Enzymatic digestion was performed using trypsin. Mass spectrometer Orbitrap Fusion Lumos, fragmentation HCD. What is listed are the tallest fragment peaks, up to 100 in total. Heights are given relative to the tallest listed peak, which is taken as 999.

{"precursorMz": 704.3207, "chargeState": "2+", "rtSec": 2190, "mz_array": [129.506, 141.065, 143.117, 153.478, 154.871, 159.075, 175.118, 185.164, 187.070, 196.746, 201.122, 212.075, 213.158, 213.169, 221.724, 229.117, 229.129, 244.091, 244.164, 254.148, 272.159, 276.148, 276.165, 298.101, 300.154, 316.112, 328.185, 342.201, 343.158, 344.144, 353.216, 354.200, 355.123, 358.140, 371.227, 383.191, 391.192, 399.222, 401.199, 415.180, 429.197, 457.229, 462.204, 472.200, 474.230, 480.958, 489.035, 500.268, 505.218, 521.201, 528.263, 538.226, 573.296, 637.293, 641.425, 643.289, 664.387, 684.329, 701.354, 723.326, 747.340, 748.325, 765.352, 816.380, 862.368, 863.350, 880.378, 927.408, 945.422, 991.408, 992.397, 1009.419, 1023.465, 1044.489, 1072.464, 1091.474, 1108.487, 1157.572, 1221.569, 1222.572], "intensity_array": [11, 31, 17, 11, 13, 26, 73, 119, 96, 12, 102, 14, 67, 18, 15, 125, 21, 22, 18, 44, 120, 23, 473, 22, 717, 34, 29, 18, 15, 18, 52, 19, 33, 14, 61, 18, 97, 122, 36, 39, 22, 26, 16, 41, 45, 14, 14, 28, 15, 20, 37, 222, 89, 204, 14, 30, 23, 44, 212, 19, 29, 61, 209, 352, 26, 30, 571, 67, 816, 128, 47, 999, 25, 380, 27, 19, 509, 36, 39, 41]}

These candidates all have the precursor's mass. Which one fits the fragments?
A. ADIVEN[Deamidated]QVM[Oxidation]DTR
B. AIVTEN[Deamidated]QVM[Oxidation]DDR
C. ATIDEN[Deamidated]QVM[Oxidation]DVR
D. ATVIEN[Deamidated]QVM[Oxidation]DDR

(A)

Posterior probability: 99%
Fragment matches: y1 = 175.118; y2 = 276.165; y3 = 391.192; y4 = 538.226; y5 = 637.293; y6 = 765.352; y7 = 880.378; y8 = 1009.419; y8(2+) = 505.218; y9 = 1108.487; y10 = 1221.569; b2 = 187.070; b3 = 300.154; b4 = 399.222; b5 = 528.263; b6 = 643.289; y4-CH4SO = 474.230; y4-NH3 = 521.201; y5-CH4SO = 573.296; y6-CH4SO = 701.354; y6-H2O = 747.340; y6-NH3 = 748.325; y7-CH4SO = 816.380; y7-H2O = 862.368; y7-NH3 = 863.350; y8-CH4SO = 945.422; y8-H2O = 991.408; y8-NH3 = 992.397; y9-CH4SO = 1044.489; y10-CH4SO = 1157.572; a2 = 159.075; a3 = 272.159; a4 = 371.227; a5 = 500.268; internal-IV-CO = 185.164; internal-DI-CO = 201.122; internal-IV = 213.158; internal-DI = 229.117; internal-N[Deamidated]Q = 244.091; internal-DIV = 328.185; internal-IVE = 342.201; internal-N[Deamidated]QV = 343.158; internal-VEN[Deamidated] = 344.144; internal-DIVE = 457.229; internal-VEN[Deamidated]Q = 472.200; y10 iso1 = 1222.572